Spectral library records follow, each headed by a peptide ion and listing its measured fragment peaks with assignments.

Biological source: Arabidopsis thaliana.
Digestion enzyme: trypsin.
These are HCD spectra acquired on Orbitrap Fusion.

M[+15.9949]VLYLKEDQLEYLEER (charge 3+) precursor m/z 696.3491
107.696  0.12
112.707  0.12
129.102  0.19
136.076  0.31 "imm Y"
144.484  0.14
148.466  0.15
181.626  1.00
181.643  0.30
219.116  1.00 "a2"
221.383  0.18
229.483  0.16
247.111  0.32 "b2"
294.717  0.19
464.140  0.20
546.289  0.25 "y4"
624.604  0.19
709.353  0.73 "y5"
726.352  0.27 "y11++"
838.394  0.50 "y6"
1079.538  0.25 "y8"
1194.565  0.23 "y9"
1323.610  0.27 "y10"
1451.719  0.34
1883.319  0.26
Probability correct: 99%

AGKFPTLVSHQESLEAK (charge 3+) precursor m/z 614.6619
110.071  0.06 "imm H"
117.915  0.03
129.102  0.99 "y1-H2O"
129.118  0.04
130.086  0.06 "y1-NH3"
147.113  0.16 "y1"
181.097  0.09 "PT-H2O internal"
181.632  0.22
186.123  0.23 "GK internal"
199.108  0.12 "PT internal"
199.235  0.04
216.098  0.06
218.150  0.35 "y2"
227.101  0.06
228.132  0.04
231.150  0.09
257.161  0.22 "b3"
258.145  0.07
275.172  0.08
279.855  0.05
294.182  0.10 "PTL-H2O internal"
308.955  0.05
312.192  0.12 "PTL internal"
329.181  0.06 "y3-H2O"
340.186  0.08
347.194  0.05 "y3"
376.236  0.08 "a4"
383.262  0.05
386.220  0.18 "b4-H2O"
388.258  0.13
404.230  0.58 "b4"
411.256  0.06
468.247  0.09
471.242  0.06 "y8++"
480.271  0.05
514.753  0.17 "y9++"
547.308  0.09 "y5"
564.286  0.07 "y10++"
620.833  0.08 "y11++"
635.345  0.05
671.355  0.11 "y12++"
676.356  0.15 "y6"
710.873  0.09 "y13-H2O++"
715.415  0.06 "b7"
719.882  1.00 "y13++"
721.407  0.09
793.416  0.40 "y14++"
804.413  0.17 "y7"
811.358  0.08
835.430  0.06
837.433  0.06
941.463  0.09 "y8"
980.449  0.06
984.476  0.06
1028.502  0.36 "y9"
1127.564  0.16 "y10"
1221.618  0.16
1341.704  0.06 "y12"
Probability correct: 99%